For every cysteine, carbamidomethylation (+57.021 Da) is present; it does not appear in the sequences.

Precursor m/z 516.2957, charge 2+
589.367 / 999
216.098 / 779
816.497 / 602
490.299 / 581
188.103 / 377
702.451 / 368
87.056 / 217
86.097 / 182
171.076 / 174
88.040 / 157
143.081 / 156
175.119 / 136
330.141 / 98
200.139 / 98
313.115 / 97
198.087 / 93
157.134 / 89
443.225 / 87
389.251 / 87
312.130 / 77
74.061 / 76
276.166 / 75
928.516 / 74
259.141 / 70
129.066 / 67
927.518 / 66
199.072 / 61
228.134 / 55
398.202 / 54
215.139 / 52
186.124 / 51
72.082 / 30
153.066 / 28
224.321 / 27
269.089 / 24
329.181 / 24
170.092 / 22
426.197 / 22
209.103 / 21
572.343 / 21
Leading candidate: NTNIVTLTR
P(correct): 0.99
Mods: none
Formula: C43H78N14O15
Mass error: -0.3 ppm
Bonds covered: 7 of 8
Protein: Fructose-1,6-bisphosphatase (BJF96_g3034, A0A2J8F4M6)
Protein's organism: Verticillium dahliae
Termini: one end was not made by the enzyme
Peak assignments: [(589.367, "y5"), (216.098, "b2"), (816.497, "y7"), (490.299, "y4"), (188.103, "a2"), (702.451, "y6"), (87.056, "a1"), (86.097, "immonium L/I"), (175.119, "y1"), (330.141, "b3"), (200.139, "NI-CO internal"), (313.115, "b3-NH3"), (198.087, "b2-H2O"), (443.225, "b4"), (389.251, "y3"), (312.130, "b3-H2O"), (74.061, "immonium T"), (276.166, "y2"), (259.141, "y2-NH3"), (199.072, "b2-NH3"), (228.134, "NI internal"), (215.139, "TL internal"), (72.082, "immonium V"), (329.181, "TNI internal"), (426.197, "b4-NH3"), (572.343, "y5-NH3")]

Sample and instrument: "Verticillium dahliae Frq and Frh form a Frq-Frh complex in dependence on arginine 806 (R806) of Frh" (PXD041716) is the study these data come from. The analysed material came from Verticillium dahliae JR2. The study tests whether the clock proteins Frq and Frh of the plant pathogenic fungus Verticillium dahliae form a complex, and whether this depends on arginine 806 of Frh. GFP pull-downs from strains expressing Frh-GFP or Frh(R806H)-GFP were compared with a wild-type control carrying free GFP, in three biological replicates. Experimental condition: strain: JR2; material: mycelium; medium: simulated xylem medium; time: 2 days; extract: GFP pull-down eluate. The sample was digested using trypsin. MS/MS acquired on Q Exactive HF. Charge deconvolution was applied to those fragments whose charge was readable.